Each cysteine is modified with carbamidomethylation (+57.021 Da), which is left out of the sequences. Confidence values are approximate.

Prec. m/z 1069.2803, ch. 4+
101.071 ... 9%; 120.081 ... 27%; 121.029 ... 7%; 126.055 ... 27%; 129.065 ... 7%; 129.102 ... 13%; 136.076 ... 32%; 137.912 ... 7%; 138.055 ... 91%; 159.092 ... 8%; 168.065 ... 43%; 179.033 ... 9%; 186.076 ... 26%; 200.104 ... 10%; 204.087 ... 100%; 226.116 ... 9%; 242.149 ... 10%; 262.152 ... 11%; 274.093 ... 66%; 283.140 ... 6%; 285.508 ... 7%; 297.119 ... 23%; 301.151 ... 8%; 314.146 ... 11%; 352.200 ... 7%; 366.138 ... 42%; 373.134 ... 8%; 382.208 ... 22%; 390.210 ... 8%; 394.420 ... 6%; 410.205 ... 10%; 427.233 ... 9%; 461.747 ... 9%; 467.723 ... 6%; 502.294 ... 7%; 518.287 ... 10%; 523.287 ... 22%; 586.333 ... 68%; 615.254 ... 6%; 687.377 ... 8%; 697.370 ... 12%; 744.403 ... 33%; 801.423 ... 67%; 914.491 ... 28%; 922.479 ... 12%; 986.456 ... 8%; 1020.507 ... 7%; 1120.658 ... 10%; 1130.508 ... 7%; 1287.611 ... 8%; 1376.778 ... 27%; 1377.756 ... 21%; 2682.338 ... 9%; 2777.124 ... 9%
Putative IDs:
1. QGQIIYNWQGAQSTQDEVAASAILTAQLDEELGGTPVQSR picked at isotope +1 (75%)
2. QGQIIYN[+0.9840]WQGAQSTQDEVAASAILTAQLDEELGGTPVQSR (5%)
A deamidated peptide is hard to tell from a heavier isotope of the unmodified one.
Peak annotations (top candidate):
101.071 ... 9% [a1]; 120.081 ... 27% [?]; 121.029 ... 7% [?]; 126.055 ... 27% [?]; 129.065 ... 7% [?]; 129.102 ... 13% [?]; 136.076 ... 32% [imm Y]; 137.912 ... 7% [?]; 138.055 ... 91% [?]; 159.092 ... 8% [imm W]; 168.065 ... 43% [?]; 179.033 ... 9% [?]; 186.076 ... 26% [?]; 200.104 ... 10% [?]; 204.087 ... 100% [?]; 226.116 ... 9% [?]; 242.149 ... 10% [internal VAA]; 262.152 ... 11% [y2]; 274.093 ... 66% [?]; 283.140 ... 6% [internal TAQ-18]; 285.508 ... 7% [?]; 297.119 ... 23% [b3-17]; 301.151 ... 8% [internal TAQ]; 314.146 ... 11% [b3]; 352.200 ... 7% [?]; 366.138 ... 42% [?]; 373.134 ... 8% [internal QDE]; 382.208 ... 22% [?]; 390.210 ... 8% [y3]; 394.420 ... 6% [?]; 410.205 ... 10% [b4-17]; 427.233 ... 9% [b4]; 461.747 ... 9% [?]; 467.723 ... 6% [?]; 502.294 ... 7% [?]; 518.287 ... 10% [?]; 523.287 ... 22% [b5-17]; 586.333 ... 68% [y5]; 615.254 ... 6% [?]; 687.377 ... 8% [y6]; 697.370 ... 12% [?]; 744.403 ... 33% [y7]; 801.423 ... 67% [y8]; 914.491 ... 28% [?]; 922.479 ... 12% [?]; 986.456 ... 8% [?]; 1020.507 ... 7% [?]; 1120.658 ... 10% [?]; 1130.508 ... 7% [?]; 1287.611 ... 8% [y12]; 1376.778 ... 27% [?]; 1377.756 ... 21% [?]; 2682.338 ... 9% [?]; 2777.124 ... 9% [?]

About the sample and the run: organism=Homo sapiens. Fragmentation by HCD.